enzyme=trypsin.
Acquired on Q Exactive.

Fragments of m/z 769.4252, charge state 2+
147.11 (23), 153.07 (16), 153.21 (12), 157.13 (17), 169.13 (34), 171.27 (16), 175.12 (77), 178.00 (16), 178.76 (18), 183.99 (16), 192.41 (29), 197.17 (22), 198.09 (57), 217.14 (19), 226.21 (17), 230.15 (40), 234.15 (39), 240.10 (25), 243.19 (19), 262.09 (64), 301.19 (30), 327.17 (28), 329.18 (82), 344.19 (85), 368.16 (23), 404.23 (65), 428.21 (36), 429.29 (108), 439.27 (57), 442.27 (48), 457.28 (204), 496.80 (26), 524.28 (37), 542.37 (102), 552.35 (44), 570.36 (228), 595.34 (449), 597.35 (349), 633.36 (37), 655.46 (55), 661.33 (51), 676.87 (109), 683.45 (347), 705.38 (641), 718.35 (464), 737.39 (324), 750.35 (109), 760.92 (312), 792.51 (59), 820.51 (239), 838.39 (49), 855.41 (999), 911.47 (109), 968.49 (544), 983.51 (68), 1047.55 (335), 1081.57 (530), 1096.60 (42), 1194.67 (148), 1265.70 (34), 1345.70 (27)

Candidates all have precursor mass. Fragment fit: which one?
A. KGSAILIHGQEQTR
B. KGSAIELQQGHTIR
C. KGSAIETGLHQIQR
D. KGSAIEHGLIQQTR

Answer: A
Matched ions (b and y): 19 for A, 9 for B, 9 for C and 10 for D.

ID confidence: 0.99
Fragment assignments:
175.12	y1
327.17	b4-NH3
329.18	internal GSAI
344.19	b4
404.23	y3
428.21	y7 2+
429.29	a5
439.27	b9 2+
457.28	b5
542.37	a6
552.35	b6-H2O
570.36	b6
633.36	y11 2+
655.46	a7
661.33	y5
676.87	y12 2+
683.45	b7
705.38	y13 2+
718.35	y6
760.92	precursor-NH3 2+
792.51	a8
820.51	b8
838.39	y7-NH3
855.41	y7
968.49	y8
1081.57	y9
1194.67	y10
1265.70	y11
1345.70	b13-H2O